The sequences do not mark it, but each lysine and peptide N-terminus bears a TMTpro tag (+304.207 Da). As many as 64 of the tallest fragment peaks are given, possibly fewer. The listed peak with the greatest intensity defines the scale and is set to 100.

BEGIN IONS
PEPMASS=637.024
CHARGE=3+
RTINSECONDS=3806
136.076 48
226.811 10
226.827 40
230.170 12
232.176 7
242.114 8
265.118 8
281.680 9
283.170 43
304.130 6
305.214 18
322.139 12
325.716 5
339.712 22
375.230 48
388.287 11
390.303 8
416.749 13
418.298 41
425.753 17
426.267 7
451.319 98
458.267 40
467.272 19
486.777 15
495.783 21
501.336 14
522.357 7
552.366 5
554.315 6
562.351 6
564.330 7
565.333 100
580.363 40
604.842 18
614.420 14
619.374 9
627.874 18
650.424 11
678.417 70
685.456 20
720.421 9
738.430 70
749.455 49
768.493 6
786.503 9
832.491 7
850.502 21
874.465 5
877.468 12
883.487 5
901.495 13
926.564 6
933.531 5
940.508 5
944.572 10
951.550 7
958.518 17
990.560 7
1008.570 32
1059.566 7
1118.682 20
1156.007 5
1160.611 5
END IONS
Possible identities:
#1 IM[+15.9949]IATTGYTGEK (confidence 99%)
Modified residues: oxidation on M2; Elemental formula: C72[13C]14H143N15[15N]4O26S; Theoretical neutral mass: 1908.0523 Da; Intensity explained: 64%; Bonds covered: 10 of 11; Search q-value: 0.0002; From protein: Aminomethyltransferase (gcvT, Q6MQ03); Location: 180-191; Species: Bdellovibrio bacteriovorus
Peak assignments: imm Y 136.076; internal YT 265.118; y2-H2O^2 281.680; internal TGY-H2O 304.130; tag ion 305.214; internal TGY 322.139; a1 390.303; b1 418.298; y1 451.319; b2-CH4SO 501.336; y2-H2O 562.351; b2 565.333; y2 580.363; b3-CH4SO 614.420; y3-H2O 619.374; a3 650.424; b3 678.417; b4-CH4SO 685.456; y4-H2O 720.421; y4 738.430; b4 749.455; b5-CH4SO 786.503; b5-H2O 832.491; b5 850.502; y5-H2O 883.487; y5 901.495; b6-H2O 933.531; y6-H2O 940.508; b7-CH4SO 944.572; b6 951.550; y6 958.518; b7-H2O 990.560; b7 1008.570; y7 1059.566; y8 1160.611

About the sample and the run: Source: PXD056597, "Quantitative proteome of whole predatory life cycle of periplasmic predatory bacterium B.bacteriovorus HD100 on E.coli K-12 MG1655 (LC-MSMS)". Source organism: Bdellovibrio bacteriovorus HD100. Recorded for this sample: strain: HD100 and K-12 MG1655; material: cell pellet; genotype: wild type; medium: Ca/HEPES buffer. Protease used: trypsin. The spectra were recorded on Orbitrap Fusion Lumos.